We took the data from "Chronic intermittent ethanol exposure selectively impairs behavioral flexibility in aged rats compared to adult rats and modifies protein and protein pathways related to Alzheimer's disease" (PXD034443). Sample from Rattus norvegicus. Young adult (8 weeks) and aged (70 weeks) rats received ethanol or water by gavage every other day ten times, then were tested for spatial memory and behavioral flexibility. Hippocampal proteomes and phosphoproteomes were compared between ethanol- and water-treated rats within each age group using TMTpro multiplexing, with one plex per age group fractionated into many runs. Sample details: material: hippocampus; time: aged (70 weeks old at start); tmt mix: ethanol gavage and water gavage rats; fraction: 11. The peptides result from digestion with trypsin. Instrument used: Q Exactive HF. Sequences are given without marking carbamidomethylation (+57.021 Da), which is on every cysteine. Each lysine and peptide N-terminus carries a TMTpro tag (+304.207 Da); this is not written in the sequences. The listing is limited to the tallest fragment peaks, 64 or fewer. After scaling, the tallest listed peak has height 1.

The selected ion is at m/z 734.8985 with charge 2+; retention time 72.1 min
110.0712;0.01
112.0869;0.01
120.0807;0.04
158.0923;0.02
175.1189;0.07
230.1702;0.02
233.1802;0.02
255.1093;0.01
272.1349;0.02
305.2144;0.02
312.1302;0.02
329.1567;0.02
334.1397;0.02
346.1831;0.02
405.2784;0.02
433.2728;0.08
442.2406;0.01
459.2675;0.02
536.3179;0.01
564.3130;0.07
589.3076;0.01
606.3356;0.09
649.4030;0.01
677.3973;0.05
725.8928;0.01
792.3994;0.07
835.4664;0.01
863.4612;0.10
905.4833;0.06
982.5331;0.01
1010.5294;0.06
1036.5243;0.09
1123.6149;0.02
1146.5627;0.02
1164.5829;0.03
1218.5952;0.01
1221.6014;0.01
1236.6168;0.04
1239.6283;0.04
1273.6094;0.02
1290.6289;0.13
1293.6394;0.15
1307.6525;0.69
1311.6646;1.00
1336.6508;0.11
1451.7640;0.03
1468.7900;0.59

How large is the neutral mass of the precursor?
From (m/z − 1.00728) × 2 we get 1467.782 Da.

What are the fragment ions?
112.0869 Imm-R-NH3 | 120.0807 Imm-F | 158.0923 y1-NH3 | 175.1189 y1 | 272.1349 y2-NH3 | 305.2144 whole tag | 329.1567 y3-NH3 | 334.1397 internal-GEF | 346.1831 y3 | 405.2784 a1 | 433.2728 b1 | 442.2406 y4-NH3 | 459.2675 y4 | 536.3179 a2 | 564.3130 b2 | 589.3076 y5-NH3 | 606.3356 y5 | 649.4030 a3 | 677.3973 b3 | 725.8928 precursor-H2O++ | 792.3994 y7 | 835.4664 a5 | 863.4612 b5 | 905.4833 y8 | 982.5331 a6 | 1010.5294 b6 | 1036.5243 y9 | 1123.6149 b7 | 1468.7900 precursor

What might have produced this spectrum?
QMIGEFLGNR - 99%

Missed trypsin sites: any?
None were missed.

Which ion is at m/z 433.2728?
You are looking at b1 at m/z 433.2728, which corresponds to the first residue (Q), charge 1+.